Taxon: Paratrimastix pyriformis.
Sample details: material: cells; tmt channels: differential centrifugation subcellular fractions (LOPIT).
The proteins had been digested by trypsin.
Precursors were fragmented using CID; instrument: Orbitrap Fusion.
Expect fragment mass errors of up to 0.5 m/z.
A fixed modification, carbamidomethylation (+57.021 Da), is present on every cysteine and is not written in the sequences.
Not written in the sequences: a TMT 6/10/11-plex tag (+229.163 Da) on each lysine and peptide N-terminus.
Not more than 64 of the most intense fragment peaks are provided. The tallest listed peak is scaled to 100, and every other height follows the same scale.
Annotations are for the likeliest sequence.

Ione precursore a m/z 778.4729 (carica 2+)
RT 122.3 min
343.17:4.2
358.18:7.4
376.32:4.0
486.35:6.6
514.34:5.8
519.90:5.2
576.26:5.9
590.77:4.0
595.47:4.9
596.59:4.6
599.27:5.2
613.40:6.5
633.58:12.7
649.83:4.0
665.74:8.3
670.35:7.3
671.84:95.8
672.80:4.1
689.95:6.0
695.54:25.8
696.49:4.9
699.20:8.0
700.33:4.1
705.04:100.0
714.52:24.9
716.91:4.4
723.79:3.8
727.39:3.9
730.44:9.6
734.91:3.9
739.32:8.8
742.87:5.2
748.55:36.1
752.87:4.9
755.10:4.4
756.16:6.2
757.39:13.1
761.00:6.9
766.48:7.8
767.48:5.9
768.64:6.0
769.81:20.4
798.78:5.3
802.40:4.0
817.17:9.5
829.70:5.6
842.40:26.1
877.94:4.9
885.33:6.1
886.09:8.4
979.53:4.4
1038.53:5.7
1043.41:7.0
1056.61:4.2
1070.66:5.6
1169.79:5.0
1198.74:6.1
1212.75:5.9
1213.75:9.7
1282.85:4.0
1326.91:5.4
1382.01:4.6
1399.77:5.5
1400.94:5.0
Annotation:
y6 714.52
y9 1070.66
y10 1198.74
b1 358.18
b2 486.35
b3 599.27
b4 727.39
b5 842.40
b7 1056.61
b8 1169.79
b9 1282.85
b10 1382.01
b7-H2O 1038.53
p-H2O(2+) 769.81
Possible identities:
1. QQLQDLTLLVR (99%)
Modified residues: only the fixed ones; Formula: C66[13C]4H123N18[15N]O20; Calculated monoisotopic mass: 1554.9296 Da; Precursor error: +1.0 ppm; Bond coverage: 9 of 10; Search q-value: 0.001; Source protein: Dynein heavy chain 1 (PAPYR_1981, A0ABQ8UXC6); Location: 1589-1599; Taxon: Paratrimastix pyriformis